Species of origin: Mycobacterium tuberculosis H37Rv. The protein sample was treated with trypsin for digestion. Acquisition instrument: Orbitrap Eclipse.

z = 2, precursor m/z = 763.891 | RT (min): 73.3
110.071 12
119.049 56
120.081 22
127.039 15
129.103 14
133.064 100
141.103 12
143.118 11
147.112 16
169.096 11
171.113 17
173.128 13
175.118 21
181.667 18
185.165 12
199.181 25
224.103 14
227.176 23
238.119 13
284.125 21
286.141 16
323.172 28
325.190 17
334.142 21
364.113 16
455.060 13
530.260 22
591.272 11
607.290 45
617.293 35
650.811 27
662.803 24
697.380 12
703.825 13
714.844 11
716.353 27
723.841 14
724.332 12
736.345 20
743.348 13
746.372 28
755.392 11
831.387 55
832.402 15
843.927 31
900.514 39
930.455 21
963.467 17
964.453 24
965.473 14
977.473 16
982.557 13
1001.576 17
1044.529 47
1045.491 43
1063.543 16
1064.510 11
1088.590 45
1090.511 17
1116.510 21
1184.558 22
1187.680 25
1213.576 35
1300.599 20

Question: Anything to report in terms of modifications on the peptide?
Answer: No, there is none to report.

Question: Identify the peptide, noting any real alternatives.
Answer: LLSPADVDVSPEER
Confidence: 99%

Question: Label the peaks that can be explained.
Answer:
y1	175.118
y4	530.260
y5	617.293
y6	716.353
y7	831.387
y8	930.455
y9	1045.491
y10	1116.510
y11	1213.576
y11²⁺	607.290
y12	1300.599
y12²⁺	650.811
b2	227.176
a2	199.181
internal PAD	284.125
internal ADV	286.141

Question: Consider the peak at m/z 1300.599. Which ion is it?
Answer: The identity of the m/z 1300.599 peak is y12: the last 12 residues (SPADVDVSPEER), charge 1+.

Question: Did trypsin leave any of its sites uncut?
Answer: There are none.